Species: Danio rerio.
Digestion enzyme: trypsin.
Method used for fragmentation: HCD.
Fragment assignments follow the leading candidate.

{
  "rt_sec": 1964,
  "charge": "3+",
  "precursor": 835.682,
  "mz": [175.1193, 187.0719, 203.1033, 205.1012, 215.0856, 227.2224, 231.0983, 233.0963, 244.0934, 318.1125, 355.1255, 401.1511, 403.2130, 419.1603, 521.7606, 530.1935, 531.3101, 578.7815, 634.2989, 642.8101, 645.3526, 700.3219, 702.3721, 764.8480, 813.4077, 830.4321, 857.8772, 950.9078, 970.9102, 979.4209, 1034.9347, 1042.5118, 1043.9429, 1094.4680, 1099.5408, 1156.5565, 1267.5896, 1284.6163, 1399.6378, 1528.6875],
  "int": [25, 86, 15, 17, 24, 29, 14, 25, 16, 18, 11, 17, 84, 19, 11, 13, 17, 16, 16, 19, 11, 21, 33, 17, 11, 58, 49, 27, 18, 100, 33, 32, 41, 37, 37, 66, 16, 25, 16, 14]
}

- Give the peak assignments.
  y1 175.1193, y3 403.2130, y4 531.3101, y5 645.3526, y6 702.3721, y7 830.4321, y9 1042.5118, y9++ 521.7606, y10 1099.5408, y11 1156.5565, y11++ 578.7815, y12 1284.6163, y12++ 642.8101, y13 1399.6378, y13++ 700.3219, y14 1528.6875, y14++ 764.8480, y16++ 857.8772, y18++ 950.9078, y19++ 979.4209, y20++ 1043.9429, y21++ 1094.4680, b2 187.0719, b3 318.1125, b4 419.1603, y7-NH3 813.4077, y12-NH3 1267.5896, y12-NH3++ 634.2989, y19-NH3++ 970.9102, y20-H2O++ 1034.9347, b4-H2O 401.1511, b5-H2O 530.1935, internal TE-CO 203.1033, internal MT-CO 205.1012, internal MT-H2O 215.0856, internal TE 231.0983, internal MT 233.0963, internal N(+0.98)Q 244.0934

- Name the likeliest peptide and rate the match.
  GEMTEGGEGEEN(+0.98)QGGPDQGNKPMR
Assignment confidence: very high, 99%

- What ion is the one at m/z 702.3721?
  Ion y6 is the peak at m/z 702.3721: the last 6 residues (GNKPMR), charge 1+.